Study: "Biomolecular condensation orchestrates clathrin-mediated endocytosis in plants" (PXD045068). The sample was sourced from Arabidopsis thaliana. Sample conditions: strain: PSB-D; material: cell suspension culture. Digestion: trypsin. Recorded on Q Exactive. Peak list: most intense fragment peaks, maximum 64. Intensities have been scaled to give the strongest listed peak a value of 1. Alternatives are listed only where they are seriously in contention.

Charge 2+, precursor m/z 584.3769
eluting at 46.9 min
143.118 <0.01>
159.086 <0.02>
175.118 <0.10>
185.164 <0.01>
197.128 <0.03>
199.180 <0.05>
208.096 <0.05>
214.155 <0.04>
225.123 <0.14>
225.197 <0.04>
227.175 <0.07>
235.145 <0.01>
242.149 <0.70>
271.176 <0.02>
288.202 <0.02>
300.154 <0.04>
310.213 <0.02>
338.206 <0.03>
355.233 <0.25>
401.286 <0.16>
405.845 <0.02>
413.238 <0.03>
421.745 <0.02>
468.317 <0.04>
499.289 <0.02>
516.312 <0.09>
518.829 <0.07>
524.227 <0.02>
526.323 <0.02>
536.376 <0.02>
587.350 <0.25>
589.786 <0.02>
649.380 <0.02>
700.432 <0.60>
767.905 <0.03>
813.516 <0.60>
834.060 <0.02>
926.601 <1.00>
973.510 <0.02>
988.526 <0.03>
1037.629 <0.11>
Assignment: LQLILADLLR 0.99
Modified residues: none | Formula: C54H98N14O14 | Monoisotopic mass: 1166.7387 Da | Mass error: +0.5 ppm | Intensity explained: 91% | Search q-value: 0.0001 | Precursor neutral mass: 1166.739 Da | Stretches of unproven order: L1-Q2
Matched peaks: 175.118 y_1, 199.180 LI-CO internal, 214.155 a_2, 225.123 b_2-NH3, 227.175 LI internal, 242.149 b_2, 271.176 y_2-NH3, 288.202 y_2, 300.154 LAD internal, 338.206 b_3-NH3, 355.233 b_3, 401.286 y_3, 413.238 ILAD internal, 468.317 b_4, 499.289 y_4-NH3, 516.312 y_4, 518.829 y_9-H2O^2+, 587.350 y_5, 700.432 y_6, 813.516 y_7, 926.601 y_8, 1037.629 y_9-NH3